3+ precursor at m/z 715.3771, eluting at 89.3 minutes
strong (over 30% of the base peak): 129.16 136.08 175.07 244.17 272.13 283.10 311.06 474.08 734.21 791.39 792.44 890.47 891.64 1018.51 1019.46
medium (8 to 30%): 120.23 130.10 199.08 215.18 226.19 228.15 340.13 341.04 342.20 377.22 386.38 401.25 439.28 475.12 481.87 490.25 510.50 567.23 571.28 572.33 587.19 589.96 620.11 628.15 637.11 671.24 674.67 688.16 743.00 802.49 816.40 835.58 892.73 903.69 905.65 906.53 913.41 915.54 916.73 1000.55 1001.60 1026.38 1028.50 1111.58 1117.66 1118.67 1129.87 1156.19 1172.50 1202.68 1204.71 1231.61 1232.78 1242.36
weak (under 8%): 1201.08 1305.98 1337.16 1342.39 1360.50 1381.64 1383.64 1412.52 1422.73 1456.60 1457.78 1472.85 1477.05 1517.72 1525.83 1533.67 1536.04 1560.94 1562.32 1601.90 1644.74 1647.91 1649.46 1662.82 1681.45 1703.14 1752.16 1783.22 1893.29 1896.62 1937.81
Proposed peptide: YFYITPQNVQVGYSVLPR (0.99)
Modifications: none
Elemental formula: C102H150N24O27
Precursor mass error: -0.4 ppm
Protein match: Midasin (XELAEV_18027277mg, A0A974HJW6)
Protein positions: 2056-2073
Neutral mass: 2143.109 Da
Residues whose order the peaks leave open: Y1-F2, P6-Q7, S14-L16
Fragment assignments: 136.08 Y immonium, 175.07 y1, 272.13 y2, 283.10 a2, 311.06 b2, 474.08 b3, 571.28 y5, 587.19 b4, 628.15 b10(2+), 671.24 b5-17 or y12-18(2+), 688.16 b5, 734.21 y6, 791.39 y7, 792.44 y7 13C, 890.47 y8, 891.64 y8 13C, 913.41 b7, 1018.51 y9, 1019.46 y9 13C, 1117.66 y10, 1231.61 y11, 1456.60 y13, 1457.78 y13 13C

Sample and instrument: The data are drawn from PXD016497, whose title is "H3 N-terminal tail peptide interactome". Organism of origin: Xenopus laevis. Recorded for this sample: material: egg extract; extract: biotinylated H3.3 N-terminal tail peptide pull-down, streptavidin beads. Protein digestion was performed with trypsin. Acquisition details: instrument Orbitrap Fusion, fragmentation HCD. Low-resolution MS/MS; allow 0.5 m/z on fragment masses.